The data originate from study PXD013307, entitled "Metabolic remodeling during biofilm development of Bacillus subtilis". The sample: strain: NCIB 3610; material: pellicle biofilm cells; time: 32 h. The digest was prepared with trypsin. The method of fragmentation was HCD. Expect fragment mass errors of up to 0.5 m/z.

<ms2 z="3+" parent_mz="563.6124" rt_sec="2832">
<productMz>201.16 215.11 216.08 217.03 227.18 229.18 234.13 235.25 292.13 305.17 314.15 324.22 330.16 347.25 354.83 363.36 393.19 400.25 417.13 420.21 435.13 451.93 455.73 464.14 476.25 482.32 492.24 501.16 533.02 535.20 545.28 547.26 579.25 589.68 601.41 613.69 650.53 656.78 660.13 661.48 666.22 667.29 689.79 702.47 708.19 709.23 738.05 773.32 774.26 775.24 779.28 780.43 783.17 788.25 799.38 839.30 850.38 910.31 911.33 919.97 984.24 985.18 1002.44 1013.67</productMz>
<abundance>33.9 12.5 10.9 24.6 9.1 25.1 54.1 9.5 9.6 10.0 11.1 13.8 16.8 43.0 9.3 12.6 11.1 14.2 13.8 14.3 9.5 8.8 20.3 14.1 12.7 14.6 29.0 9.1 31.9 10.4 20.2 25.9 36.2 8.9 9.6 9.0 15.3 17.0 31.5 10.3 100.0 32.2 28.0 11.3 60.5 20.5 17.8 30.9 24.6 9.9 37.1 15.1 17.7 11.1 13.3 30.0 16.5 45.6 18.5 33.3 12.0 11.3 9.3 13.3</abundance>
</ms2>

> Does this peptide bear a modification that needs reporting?
No, there is none to report.

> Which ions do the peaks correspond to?
y6 666.22; b6 708.19; b8 910.31; y7 779.28; y5 579.25; y6 M+1 667.29; b7 839.30; y4 492.24; b6 M+1 709.23; b8^2+ 455.73; b8 M+1 911.33; y8 850.38; y7 M+1 780.43; b7^2+ 420.21; b4-18 464.14; b2 324.22; y3 435.13; b6^2+ 354.83

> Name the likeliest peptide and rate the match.
HWGTPEMAISSGIFR
Match confidence: almost certain, 99%

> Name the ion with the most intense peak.
Ion y6 is the peak at m/z 666.22: the last 6 residues (SSGIFR), charge 1+.

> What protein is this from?
Uncharacterized protein YdhI (ydhI, O05501), residues 22 to 36.

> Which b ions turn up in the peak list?
b2, b6, b7 and b8.

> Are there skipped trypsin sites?
Missed cleavages: none.